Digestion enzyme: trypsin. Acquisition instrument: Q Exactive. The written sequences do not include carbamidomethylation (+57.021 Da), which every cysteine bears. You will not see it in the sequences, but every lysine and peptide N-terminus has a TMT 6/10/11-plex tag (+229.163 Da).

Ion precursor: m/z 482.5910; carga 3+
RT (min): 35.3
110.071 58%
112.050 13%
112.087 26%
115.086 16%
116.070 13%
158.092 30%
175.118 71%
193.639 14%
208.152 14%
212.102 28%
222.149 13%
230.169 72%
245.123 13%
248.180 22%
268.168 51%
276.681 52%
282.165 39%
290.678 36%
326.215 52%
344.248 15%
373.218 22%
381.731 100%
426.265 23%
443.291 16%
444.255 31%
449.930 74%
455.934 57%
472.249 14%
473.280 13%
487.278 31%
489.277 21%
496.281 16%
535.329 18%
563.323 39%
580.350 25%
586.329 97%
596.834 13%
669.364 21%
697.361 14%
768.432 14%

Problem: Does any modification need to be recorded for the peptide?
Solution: Yes. On the peptide: phosphorylation on T5.

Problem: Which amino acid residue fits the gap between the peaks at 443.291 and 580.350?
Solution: The separation is 137.059, consistent with histidine (H) at residue mass 137.059.

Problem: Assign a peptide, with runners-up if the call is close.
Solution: RGHVT[+79.9663]PNLSR
Confidence in the match: 99%

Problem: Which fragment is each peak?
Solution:
mz,ion
110.071,Imm-H
112.087,Imm-R-NH3
158.092,y1-NH3
175.118,y1
193.639,b1²⁺
212.102,PN internal
222.149,b2²⁺
230.169,tag ion
245.123,y2-NH3
282.165,b3-NH3²⁺
290.678,b3²⁺
381.731,b5-H3PO4²⁺
426.265,b2-NH3
443.291,b2
449.930,precursor-H3PO4³⁺
472.249,y4-NH3
487.278,b7-H3PO4²⁺
489.277,y4
563.323,b3-NH3
580.350,b3
586.329,y5
669.364,y6-H3PO4
768.432,y7-H3PO4